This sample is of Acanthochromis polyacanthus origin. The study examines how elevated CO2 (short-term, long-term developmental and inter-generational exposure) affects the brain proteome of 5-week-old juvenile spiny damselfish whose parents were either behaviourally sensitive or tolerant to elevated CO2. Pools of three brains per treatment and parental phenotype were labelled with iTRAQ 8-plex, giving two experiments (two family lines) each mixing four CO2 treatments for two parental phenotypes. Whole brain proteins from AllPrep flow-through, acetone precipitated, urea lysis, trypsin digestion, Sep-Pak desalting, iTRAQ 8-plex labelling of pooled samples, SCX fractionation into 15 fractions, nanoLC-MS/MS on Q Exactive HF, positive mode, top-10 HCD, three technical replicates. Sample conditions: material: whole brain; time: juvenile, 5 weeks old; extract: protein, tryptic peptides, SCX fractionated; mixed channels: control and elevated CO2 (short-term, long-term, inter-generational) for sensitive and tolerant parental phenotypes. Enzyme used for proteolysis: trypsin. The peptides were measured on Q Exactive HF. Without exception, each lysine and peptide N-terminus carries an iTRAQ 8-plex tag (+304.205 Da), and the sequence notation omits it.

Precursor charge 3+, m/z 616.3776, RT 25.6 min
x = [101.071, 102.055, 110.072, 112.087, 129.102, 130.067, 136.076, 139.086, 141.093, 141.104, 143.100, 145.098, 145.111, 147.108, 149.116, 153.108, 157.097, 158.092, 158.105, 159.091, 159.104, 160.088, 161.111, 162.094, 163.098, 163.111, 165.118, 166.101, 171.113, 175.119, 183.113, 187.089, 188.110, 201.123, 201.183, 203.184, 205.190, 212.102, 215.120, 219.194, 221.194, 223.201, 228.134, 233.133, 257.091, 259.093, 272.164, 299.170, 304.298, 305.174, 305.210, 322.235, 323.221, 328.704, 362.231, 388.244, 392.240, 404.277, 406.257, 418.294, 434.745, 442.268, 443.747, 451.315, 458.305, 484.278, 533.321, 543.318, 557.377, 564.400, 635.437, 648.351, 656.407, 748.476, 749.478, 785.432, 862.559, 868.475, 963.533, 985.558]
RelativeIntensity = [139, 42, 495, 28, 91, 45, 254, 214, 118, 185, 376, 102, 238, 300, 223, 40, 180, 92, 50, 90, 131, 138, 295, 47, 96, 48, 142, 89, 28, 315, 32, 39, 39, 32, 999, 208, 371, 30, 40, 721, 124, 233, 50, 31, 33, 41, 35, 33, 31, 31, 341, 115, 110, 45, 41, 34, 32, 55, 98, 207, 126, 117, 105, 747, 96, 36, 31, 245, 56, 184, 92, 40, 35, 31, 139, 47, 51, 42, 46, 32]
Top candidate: THIETVINALK (near certain)
Formula: C69[13C]14H143N21[15N]2O23; Monoisotopic mass: 1846.1138 Da; Precursor error: -1.5 ppm; Bond coverage: 10 of 10; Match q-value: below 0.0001; Protein match: AP-2 complex subunit alpha (A0A3Q1FPB4); Species: Acanthochromis polyacanthus; Order not fixed by the main ion series: none
Assigned peaks:
E immonium: 102.055
H immonium: 110.072
b2^2+: 272.164
internal INA: 299.170
tag ion: 305.210
b3^2+: 328.704
b1: 406.257
b5-H2O^2+: 434.745
b5^2+: 443.747
y1: 451.315
b6-H2O^2+: 484.278
b2: 543.318
y2: 564.400
y3: 635.437
b3: 656.407
y4: 749.478
b4: 785.432
y5: 862.559
b5-H2O: 868.475
b6: 985.558